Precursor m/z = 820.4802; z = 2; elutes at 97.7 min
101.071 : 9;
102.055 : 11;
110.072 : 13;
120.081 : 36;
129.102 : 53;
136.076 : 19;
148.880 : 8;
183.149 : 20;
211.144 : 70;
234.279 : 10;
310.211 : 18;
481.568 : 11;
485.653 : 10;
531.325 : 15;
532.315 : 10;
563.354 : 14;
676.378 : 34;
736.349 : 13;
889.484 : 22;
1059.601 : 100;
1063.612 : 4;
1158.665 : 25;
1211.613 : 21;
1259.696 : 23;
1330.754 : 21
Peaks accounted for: y6 at 676.378, y8 at 889.484, y10 at 1059.601, y11 at 1158.665, y12 at 1259.696, y13 at 1330.754, b2 at 211.144, b3 at 310.211, b6-H2O at 563.354, a2 at 183.149, Imm-F at 120.081
Leading candidate: PLVATVGLNVPASVRF [probable]
Modified residues: none; Mass error: +0.1 ppm; Share of listed intensity explained: 65%; Backbone bonds with an ion: 7 of 15; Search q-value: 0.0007; Protein: Cytochrome b-c1 complex subunit Rieske, mitochondrial (Uqcrfs1, Q9CR68); Observed mass: 1638.946 Da

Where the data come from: The sample was taken from Mus musculus. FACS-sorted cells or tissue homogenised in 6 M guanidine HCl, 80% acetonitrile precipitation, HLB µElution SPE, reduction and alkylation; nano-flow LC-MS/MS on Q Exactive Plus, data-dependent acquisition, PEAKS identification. A protease was not used on the sample before the peptides were measured.